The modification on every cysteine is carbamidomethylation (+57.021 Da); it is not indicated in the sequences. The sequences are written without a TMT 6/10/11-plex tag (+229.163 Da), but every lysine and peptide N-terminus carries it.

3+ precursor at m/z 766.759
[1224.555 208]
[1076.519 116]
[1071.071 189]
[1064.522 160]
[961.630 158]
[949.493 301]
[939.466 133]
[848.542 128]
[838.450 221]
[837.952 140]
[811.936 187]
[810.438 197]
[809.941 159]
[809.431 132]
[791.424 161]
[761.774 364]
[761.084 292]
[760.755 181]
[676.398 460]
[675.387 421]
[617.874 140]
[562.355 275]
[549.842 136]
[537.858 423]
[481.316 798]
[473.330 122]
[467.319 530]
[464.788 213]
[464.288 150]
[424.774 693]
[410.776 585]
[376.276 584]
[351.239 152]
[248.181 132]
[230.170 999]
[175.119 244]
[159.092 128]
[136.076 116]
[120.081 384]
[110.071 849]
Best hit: KNFLICDGTDNWK (prob. 0.99)
Modifications: only the fixed ones
Formula: C95[13C]12H167N22[15N]3O28S
Explained intensity: 60%
Bond coverage: 10 of 12
From protein: C4b-binding protein alpha chain (C4BPA, Q28065)
Location: 90-102
Taxon: Bos taurus
Neutral mass: 2297.255 Da
Residues whose order the peaks leave open: K1-N2, G8-T9
Peak labels: 120.08 -> F immonium; 159.09 -> W immonium; 230.17 -> cleaved tag; 351.24 -> b2++; 376.28 -> y1; 424.77 -> b3++; 481.32 -> b4++; 537.86 -> b5++; 562.36 -> y2; 617.87 -> b6++; 675.39 -> b7++; 676.40 -> y3; 760.76 -> prec-H2O+++; 761.08 -> prec-NH3+++; 791.42 -> y4; 811.94 -> b10++; 848.54 -> b3; 949.49 -> y6; 961.63 -> b4; 1064.52 -> y7; 1224.56 -> y8

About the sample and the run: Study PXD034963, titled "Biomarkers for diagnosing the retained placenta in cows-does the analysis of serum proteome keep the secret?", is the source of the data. The sample under study is from Bos taurus. The study asked whether the serum proteome of dairy cows reveals biomarkers of retained placenta. Serum collected 12-24 h after calving from 9 cows with retained placenta and 6 with physiologic puerperium was compared by TMT-labelled LC-MS/MS, with each run holding five samples plus a pooled internal standard. The sample: material: serum; time: 12-24 h after calving; mixed groups: retained placenta and physiologic puerperium samples plus pooled internal standard. Protease used: trypsin. Acquired on Q Exactive.